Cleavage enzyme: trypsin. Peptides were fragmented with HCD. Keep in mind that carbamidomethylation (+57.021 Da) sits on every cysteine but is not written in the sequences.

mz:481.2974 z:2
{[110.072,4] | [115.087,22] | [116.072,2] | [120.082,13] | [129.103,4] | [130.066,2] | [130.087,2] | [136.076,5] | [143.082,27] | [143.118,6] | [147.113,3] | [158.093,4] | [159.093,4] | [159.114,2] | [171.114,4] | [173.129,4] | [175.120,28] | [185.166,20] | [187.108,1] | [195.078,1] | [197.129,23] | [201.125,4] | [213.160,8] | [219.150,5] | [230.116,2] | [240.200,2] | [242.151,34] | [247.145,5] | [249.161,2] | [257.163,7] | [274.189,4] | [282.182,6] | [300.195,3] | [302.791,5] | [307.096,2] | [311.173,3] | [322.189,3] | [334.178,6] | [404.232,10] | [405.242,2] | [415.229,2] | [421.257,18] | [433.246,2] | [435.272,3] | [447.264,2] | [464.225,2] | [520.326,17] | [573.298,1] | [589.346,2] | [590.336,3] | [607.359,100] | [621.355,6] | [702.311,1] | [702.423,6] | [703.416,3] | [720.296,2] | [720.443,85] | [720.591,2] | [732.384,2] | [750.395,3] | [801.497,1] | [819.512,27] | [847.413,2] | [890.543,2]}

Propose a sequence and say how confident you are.
1. AAVLSVFVR: 99%

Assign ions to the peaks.
y5: 607.359
y6: 720.443
b3: 242.151
y1: 175.120
y7: 819.512
b2: 143.082
a2: 115.087
int(VL-CO): 185.166
y3: 421.257
y4: 520.326
immonium F: 120.082
y3-NH3: 404.232
int(VL): 213.160
y2-NH3: 257.163
int(VLS-H2O): 282.182
int(AV-CO): 143.118
int(SVF): 334.178
int(VF): 247.145
int(VF-CO): 219.150
int(LS): 201.125
int(AV): 171.114
y2: 274.189
int(LS-CO): 173.129
y1-NH3: 158.093
y5-NH3: 590.336
int(VLS): 300.195
y6-NH3: 703.416
y5-H2O: 589.346
y8: 890.543
int(SVFV): 433.246
int(SV-CO): 159.114
int(LSVF): 447.264
y7-H2O: 801.497
int(SV): 187.108

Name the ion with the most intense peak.
m/z 607.359 = y5; the last 5 residues (SVFVR), charge 1+.

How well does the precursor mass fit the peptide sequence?
m/z calculated: 481.2951. Resulting error: +4.8 ppm.